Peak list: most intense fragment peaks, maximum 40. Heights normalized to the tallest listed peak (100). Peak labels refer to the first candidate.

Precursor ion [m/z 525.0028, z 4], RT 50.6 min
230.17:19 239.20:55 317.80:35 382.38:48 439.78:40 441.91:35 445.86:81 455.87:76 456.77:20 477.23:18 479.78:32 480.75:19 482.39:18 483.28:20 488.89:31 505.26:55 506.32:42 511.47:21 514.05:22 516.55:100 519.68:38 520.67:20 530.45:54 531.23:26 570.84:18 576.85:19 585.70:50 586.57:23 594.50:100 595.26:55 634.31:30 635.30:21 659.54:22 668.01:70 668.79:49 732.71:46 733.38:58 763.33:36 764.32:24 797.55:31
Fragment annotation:
y8(2+)	479.78
y9(2+)	530.45
y10(2+)	594.50
y11(2+)	668.01
y12(2+)	732.71
b2	505.26
b3	634.31
b3(2+)	317.80
b4	763.33
b4(2+)	382.38
b5(2+)	455.87
b6(2+)	519.68
a2	477.23
Candidate: K[TMT6plex]FEEFQTDMAAHEER (high, 90%)
Modified residues: a TMT 6/10/11-plex tag on K1
Calculated monoisotopic mass: 2095.9836 Da
Mass error: -0.7 ppm
Cleavages seen: 6 of 14
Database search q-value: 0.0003
From protein: Spectrin alpha chain, non-erythrocytic 1 (SPTAN1, Q13813)
Protein positions: 190-204
Order taken from the database: K1-F2, D8-R15

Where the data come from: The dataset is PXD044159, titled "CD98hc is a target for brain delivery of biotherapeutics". Sample origin: Homo sapiens. Enzymatic digestion was performed using trypsin. Instrument = Orbitrap Fusion; fragmentation = CID. Fragment masses are of low resolution, good to about 0.5 m/z.